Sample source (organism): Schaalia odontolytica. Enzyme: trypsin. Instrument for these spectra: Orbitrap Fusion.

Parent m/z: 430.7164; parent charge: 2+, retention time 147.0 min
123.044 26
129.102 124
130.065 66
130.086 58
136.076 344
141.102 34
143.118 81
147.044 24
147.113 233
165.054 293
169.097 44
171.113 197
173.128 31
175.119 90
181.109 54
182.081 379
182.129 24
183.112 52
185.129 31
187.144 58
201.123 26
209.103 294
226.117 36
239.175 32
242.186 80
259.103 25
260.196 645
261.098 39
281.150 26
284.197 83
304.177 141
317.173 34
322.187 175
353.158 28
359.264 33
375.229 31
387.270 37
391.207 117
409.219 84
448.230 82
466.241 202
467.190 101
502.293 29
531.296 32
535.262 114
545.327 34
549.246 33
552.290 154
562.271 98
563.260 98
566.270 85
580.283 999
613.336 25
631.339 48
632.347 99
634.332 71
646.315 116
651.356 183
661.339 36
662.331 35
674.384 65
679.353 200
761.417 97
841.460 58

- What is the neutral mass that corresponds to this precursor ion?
  The value is 859.418 Da, the product of (m/z − 1.00728) and 2.

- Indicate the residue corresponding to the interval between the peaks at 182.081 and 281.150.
  For a gap of 99.069, the match is valine (V), with residue mass 99.068.

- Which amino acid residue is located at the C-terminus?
  Y, tyrosine.

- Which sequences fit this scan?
  HAISGNVY (prob. 99%)

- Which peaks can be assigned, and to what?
  y1 at 182.081; y2 at 281.150; b2 at 209.103; b3 at 322.187; b4 at 409.219; b5 at 466.241; b6 at 580.283; b7 at 679.353; b3-18 at 304.177; b4-18 at 391.207; b5-18 at 448.230; b6-18 at 562.271; b6-17 at 563.260; b7-18 at 661.339; b7-17 at 662.331; a2 at 181.109; a6 at 552.290; a7 at 651.356; IS-28 internal at 173.128; IS-18 internal at 183.112; AI internal at 185.129; IS internal at 201.123; SGN internal at 259.103; Y immonium at 136.076

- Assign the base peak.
  m/z 580.283 represents b6, namely the first 6 residues (HAISGN), charge 1+.